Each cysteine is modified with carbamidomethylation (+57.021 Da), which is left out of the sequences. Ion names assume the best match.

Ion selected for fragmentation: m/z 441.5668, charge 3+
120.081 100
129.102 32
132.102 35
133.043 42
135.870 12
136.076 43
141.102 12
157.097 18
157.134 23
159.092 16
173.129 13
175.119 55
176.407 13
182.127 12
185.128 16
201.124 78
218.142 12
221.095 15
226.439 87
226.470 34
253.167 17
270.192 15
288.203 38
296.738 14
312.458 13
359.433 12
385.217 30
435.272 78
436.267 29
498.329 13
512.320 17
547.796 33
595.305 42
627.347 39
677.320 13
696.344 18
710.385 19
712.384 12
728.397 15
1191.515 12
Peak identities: {"120.081": "imm. F", "133.043": "imm. C(cam)", "175.119": "y1", "201.124": "a2", "218.142": "y3^2+", "270.192": "y2-18", "288.203": "y2", "385.217": "b3", "435.272": "y3", "512.320": "internal IRLE", "547.796": "y8^2+", "595.305": "y4", "627.347": "b5", "696.344": "y5", "710.385": "b6-18", "728.397": "b6"}
Possible sequences:
1. DIRLETCFLR | confident
Modified residues: only the fixed ones; Precursor error: -2.0 ppm; Explained intensity: 55%; Cleavages seen: 7 of 9; Protein match: Fibrillin-1 (FBN1, P35555); Residues: 952-961; Neutral mass: 1321.679 Da; Specificity: one end was not made by the enzyme

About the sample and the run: This sample is of Homo sapiens origin. Conditions of this sample: material: decellularized placental extracellular matrix. The protein sample was treated with trypsin for digestion. These spectra were measured on Orbitrap Exploris 480.